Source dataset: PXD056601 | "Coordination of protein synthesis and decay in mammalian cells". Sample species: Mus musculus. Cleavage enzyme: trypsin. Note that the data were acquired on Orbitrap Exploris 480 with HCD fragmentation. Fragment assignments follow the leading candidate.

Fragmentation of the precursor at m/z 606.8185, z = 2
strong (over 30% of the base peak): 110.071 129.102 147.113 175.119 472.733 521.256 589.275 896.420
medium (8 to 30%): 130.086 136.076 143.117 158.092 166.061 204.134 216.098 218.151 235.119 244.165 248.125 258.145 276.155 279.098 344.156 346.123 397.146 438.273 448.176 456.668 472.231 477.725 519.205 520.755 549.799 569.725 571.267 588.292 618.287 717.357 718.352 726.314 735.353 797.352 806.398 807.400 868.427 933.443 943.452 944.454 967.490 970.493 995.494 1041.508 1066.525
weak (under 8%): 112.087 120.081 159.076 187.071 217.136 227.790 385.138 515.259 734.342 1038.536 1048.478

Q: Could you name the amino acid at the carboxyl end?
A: The residue is lysine (K).

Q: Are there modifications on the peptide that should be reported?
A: No, none.

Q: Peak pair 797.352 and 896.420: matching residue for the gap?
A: The step is 99.068; valine (V) has residue mass 99.068 and matches it.

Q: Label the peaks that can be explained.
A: Imm-R-NH3 112.087, y1-H2O 129.102, y1-NH3 130.086, y1 147.113, a2 159.076, b2 187.071, y2 218.151, b7 726.314, b8 797.352, a9 868.427, b9 896.420, a10 967.490, b10 995.494, a11 1038.536, b11 1066.525

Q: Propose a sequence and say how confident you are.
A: DANGRPDAVVAK
Confidence in the match: 0.99
Competing matches: n/a

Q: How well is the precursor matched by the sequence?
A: Theoretical m/z 606.8202; mass error -2.8 ppm.

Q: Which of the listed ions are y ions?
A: y1 and y2.